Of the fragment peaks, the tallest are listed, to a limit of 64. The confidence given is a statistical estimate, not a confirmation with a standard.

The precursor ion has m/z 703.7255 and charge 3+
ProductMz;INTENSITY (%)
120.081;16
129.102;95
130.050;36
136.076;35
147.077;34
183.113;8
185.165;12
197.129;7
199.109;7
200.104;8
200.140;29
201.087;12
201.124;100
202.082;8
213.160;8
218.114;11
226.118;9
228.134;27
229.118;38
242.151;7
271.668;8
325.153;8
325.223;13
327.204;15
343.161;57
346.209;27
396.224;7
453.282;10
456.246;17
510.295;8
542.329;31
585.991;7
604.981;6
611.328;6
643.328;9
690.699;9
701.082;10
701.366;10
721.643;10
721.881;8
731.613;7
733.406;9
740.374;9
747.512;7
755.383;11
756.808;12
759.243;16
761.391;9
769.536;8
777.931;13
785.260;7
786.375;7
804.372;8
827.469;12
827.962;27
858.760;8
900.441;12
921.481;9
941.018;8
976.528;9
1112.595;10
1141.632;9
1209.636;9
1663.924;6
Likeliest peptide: DLNIVINSVDKENLPVKQA (90%)
PTMs: none
Elemental formula: C92H157N25O31
Share of listed intensity explained: 39%
Bond coverage: 8 of 18
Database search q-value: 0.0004
Protein: Uncharacterized protein LOC113492901 isoform X1 (LOC113492901, A0A7E5VDS4)
Taxon: Trichoplusia ni
Fragment matches:
218.114 y2
346.209 y3
542.329 y5
271.668 y5++
1141.632 y10
777.931 y14++
827.469 y15++
941.018 y17++
229.118 b2
343.161 b3
456.246 b4
200.104 y2-H2O
201.087 y2-NH3
325.153 b3-H2O
201.124 a2
325.223 int PVK
327.204 int NIV
453.282 int PVKQ

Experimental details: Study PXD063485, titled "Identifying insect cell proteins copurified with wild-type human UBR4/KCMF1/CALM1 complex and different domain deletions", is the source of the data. Sample from Trichoplusia ni. Sample conditions: strain: High Five cells; material: purified recombinant human UBR4/KCMF1/CALM1 complex with copurified insect proteins; extract: HisTrap affinity and size-exclusion purification. Digested with Asp-N. Spectra from Orbitrap Exploris 480, fragmentation method HCD.